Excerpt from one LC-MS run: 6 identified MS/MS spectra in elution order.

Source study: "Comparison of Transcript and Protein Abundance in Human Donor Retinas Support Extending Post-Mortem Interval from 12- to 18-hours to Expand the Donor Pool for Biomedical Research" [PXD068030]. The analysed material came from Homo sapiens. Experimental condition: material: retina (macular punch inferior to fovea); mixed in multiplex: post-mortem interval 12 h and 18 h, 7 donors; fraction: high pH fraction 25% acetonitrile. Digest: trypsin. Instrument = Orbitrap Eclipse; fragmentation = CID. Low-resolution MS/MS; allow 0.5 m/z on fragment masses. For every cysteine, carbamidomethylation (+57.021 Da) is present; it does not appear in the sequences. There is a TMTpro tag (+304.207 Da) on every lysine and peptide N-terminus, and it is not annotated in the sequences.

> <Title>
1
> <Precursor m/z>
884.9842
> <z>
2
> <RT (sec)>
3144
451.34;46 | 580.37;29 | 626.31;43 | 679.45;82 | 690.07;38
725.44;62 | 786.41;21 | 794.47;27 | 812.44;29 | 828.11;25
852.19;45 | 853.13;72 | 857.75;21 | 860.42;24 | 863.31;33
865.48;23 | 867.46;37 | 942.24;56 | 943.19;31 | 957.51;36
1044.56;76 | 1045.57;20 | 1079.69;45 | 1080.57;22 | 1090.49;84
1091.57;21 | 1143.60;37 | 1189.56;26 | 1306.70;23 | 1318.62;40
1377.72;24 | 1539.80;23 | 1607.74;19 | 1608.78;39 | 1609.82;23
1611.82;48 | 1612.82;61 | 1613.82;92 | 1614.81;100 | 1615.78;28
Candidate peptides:
1. SAYVSYDVQ[Deamidated]K (confidence 99%)
Monoisotopic mass: 1767.9540 Da | Cleavages seen: 9 of 9 | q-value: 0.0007 | Species: Homo sapiens | Residues the ladder does not order: none
Identified fragments: y1 at 451.34, y2 at 580.37, y3 at 679.45, y4 at 794.47, y5 at 957.51, y6 at 1044.56, y7 at 1143.60, y8 at 1306.70, y9 at 1377.72, b3 at 626.31, b4 at 725.44, b5 at 812.44, b7 at 1090.49, b8 at 1189.56, b9 at 1318.62, y6 isotope at 1045.57, b7 isotope at 1091.57

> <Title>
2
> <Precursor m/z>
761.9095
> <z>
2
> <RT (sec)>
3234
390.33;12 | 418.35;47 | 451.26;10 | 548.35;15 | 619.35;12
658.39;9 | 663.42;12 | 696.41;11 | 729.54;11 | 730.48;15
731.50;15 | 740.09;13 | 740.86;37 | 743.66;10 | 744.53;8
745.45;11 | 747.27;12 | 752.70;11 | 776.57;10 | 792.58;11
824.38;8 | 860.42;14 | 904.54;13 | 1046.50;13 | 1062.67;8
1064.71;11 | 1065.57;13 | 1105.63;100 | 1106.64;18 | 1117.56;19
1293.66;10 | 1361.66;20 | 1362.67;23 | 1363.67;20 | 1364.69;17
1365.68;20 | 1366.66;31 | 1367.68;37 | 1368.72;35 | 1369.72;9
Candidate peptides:
1. TAWLQGGVACR (confidence 90%)
Monoisotopic mass: 1521.8047 Da | Cleavages seen: 5 of 10 | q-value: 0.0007 | Species: Homo sapiens | Residues the ladder does not order: G6-R11
Identified fragments: y6 at 619.35, y7 at 747.27, y8 at 860.42, y9 at 1046.50, y10 at 1117.56, b3 at 663.42, b4 at 776.57, b5 at 904.54, parent-H2O++ at 752.70

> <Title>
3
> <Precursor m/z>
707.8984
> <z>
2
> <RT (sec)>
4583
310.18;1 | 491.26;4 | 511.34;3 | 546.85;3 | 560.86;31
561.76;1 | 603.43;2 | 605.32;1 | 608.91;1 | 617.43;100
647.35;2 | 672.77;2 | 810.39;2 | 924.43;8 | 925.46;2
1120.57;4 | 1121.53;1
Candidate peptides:
1. SAAIYNPVIY (confidence 90%)
Monoisotopic mass: 1413.7829 Da | Cleavages seen: 4 of 9 | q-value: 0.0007 | Species: Homo sapiens | Residues the ladder does not order: S1-I4, P7-V8, I9-Y10
Identified fragments: y4 at 491.26, b4 at 647.35, b5 at 810.39, b6 at 924.43, b8 at 1120.57, b6 isotope at 925.46, b8 isotope at 1121.53

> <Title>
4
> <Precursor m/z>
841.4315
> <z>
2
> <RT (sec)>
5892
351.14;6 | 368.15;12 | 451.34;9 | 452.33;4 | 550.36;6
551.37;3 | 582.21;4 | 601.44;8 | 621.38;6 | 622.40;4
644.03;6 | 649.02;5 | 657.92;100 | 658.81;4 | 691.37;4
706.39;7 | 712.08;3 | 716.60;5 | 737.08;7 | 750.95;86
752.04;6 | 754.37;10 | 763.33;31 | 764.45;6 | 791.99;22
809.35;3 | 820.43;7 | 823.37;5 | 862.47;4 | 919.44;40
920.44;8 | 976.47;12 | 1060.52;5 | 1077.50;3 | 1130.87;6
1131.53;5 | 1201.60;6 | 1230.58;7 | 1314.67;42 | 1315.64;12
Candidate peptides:
1. AWEEVGPQIWY (confidence 99%)
Monoisotopic mass: 1680.8472 Da | Cleavages seen: 6 of 10 | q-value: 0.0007 | Species: Homo sapiens | Residues the ladder does not order: A1-E3, P7-Q8, W10-Y11
Identified fragments: y2 at 368.15, y5 at 706.39, y6 at 763.33, y7 at 862.47, b3 at 691.37, b4 at 820.43, b5 at 919.44, b6 at 976.47, b8 at 1201.60, b9 at 1314.67, y2-NH3 at 351.14, y6 isotope at 764.45, b5 isotope at 920.44, b9 isotope at 1315.64

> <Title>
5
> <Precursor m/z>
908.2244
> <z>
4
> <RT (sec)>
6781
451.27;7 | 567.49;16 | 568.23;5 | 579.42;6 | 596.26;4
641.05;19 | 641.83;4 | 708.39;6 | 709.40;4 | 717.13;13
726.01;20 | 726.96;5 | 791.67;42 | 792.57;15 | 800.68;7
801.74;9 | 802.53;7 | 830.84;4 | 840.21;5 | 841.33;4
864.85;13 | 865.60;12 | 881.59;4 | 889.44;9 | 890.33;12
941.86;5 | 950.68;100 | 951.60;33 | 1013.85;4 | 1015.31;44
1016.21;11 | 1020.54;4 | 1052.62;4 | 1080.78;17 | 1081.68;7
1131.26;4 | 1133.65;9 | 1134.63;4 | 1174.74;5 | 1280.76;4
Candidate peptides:
1. DELAGVMIFSTMEPEAPDLDLVEIEQK with an M+2 precursor (confidence 90%)
Monoisotopic mass: 3626.8596 Da | Cleavages seen: 11 of 26 | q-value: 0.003 | Species: Homo sapiens | Residues the ladder does not order: D1-V6, P14-I24
Identified fragments: y1 at 451.27, y2 at 579.42, y3 at 708.39, y15++ at 1015.31, y16++ at 1080.78, y17++ at 1131.26, y18++ at 1174.74, b6 at 889.44, b7 at 1020.54, b8 at 1133.65, b8++ at 567.49, b9 at 1280.76, b9++ at 641.05, b13++ at 864.85, y14++ or y5 at 950.68, y3 isotope at 709.40, b8 isotope at 1134.63

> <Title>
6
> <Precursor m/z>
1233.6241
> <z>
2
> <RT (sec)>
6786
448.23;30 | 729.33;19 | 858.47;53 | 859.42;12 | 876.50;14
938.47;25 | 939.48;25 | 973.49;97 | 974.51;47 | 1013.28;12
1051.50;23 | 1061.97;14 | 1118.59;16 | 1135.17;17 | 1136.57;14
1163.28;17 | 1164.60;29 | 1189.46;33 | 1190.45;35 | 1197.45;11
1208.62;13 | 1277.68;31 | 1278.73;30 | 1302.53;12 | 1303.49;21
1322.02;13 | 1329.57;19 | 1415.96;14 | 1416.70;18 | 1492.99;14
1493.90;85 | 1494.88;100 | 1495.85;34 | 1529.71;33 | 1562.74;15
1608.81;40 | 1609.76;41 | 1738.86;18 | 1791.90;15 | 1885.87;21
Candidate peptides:
1. NYFEN[Deamidated]TDILIYVIDSADR (confidence 90%)
Monoisotopic mass: 2465.2287 Da | Cleavages seen: 8 of 17 | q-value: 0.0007 | Species: Homo sapiens | Residues the ladder does not order: N1-F3, T6-D7, Y11-D14, S15-R18
Identified fragments: y4 at 448.23, y8 at 938.47, y9 at 1051.50, y10 at 1164.60, y11 at 1277.68, y13 at 1493.90, y14 at 1608.81, b3 at 729.33, b4 at 858.47, b5 at 973.49, b7 at 1189.46, b8 at 1302.53, b13-H2O at 1885.87, b4 isotope at 859.42, b5 isotope at 974.51, y11 isotope at 1278.73, y14 isotope at 1609.76